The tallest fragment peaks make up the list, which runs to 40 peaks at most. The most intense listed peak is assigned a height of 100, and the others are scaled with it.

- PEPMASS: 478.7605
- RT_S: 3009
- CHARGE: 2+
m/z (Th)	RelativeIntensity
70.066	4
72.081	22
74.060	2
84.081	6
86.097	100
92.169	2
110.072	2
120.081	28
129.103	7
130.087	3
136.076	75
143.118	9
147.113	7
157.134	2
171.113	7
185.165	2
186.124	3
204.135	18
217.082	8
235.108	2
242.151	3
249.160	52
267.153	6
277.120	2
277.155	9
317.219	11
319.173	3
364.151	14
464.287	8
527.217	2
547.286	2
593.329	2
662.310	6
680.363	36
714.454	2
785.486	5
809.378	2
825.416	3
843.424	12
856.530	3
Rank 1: LYSEFLGK, 99%
Monoisotopic mass: 955.5015 Da
Precursor error: +5.2 ppm
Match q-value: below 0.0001
Residues whose order the peaks leave open: none
Matched peaks:
m/z 147.11: y1
m/z 204.14: y2
m/z 317.22: y3
m/z 464.29: y4
m/z 593.33: y5
m/z 680.36: y6
m/z 843.42: y7
m/z 277.16: b2
m/z 129.10: y1-H2O
m/z 130.09: y1-NH3
m/z 186.12: y2-H2O
m/z 825.42: y7-H2O
m/z 249.16: a2
m/z 143.12: internal LG-CO
m/z 171.11: internal LG
m/z 217.08: internal SE
m/z 277.12: internal EF
m/z 364.15: internal SEF
m/z 527.22: internal YSEF
m/z 84.08: imm(K-NH3)
m/z 86.10: imm(L/I)
m/z 120.08: imm(F)
m/z 136.08: imm(Y)

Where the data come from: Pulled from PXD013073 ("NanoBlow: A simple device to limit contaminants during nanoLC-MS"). The sample analysed here came from Mus musculus. Conditions of this sample: material: brain tryptic digest; dose: 100 ng peptide injected. Digestion of the proteins employed trypsin. MS2 spectra: HCD, acquired on Q Exactive.